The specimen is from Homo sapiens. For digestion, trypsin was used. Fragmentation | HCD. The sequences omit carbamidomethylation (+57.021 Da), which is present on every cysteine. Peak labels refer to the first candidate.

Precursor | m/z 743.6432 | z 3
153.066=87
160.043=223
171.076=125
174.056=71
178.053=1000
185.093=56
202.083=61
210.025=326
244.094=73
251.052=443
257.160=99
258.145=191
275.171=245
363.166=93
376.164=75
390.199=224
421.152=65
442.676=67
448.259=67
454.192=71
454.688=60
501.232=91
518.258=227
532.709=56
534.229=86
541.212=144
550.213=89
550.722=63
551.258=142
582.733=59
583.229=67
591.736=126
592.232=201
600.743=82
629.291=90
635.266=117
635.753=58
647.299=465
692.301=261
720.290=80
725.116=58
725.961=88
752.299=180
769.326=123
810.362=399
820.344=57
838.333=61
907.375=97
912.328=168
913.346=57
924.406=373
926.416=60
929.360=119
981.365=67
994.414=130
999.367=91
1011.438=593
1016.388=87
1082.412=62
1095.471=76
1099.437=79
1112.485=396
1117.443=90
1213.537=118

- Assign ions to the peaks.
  {"275.171": "y2", "390.199": "y3", "518.258": "y4", "647.299": "y5", "810.362": "y6", "924.406": "y7", "1011.438": "y8", "1112.485": "y9", "1213.537": "y10", "244.094": "b2", "551.258": "b5", "769.326": "b6", "929.360": "b7", "1016.388": "b8", "1117.443": "b9", "257.160": "y2-H2O", "258.145": "y2-NH3", "501.232": "y4-NH3", "629.291": "y5-H2O", "907.375": "y7-NH3", "454.192": "y7-NH3^2", "994.414": "y8-NH3", "534.229": "b5-NH3", "752.299": "b6-NH3", "376.164": "b6-H2O^2", "912.328": "b7-NH3", "999.367": "b8-NH3", "550.213": "b9-H2O^2", "600.743": "b10-H2O^2", "202.083": "internal SN"}

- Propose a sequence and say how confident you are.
  QDGHLW[Dioxidation]CSTTSNYEQDQK
Posterior probability: 90%

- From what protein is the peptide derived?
  Fibronectin (FN1, P02751), residues 380 to 397.

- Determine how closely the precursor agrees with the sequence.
  Calculated m/z 743.6432 implies an error of +0.1 ppm.

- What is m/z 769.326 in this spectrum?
  m/z 769.326 = b6; the first 6 residues (QDGHLW), charge 1+.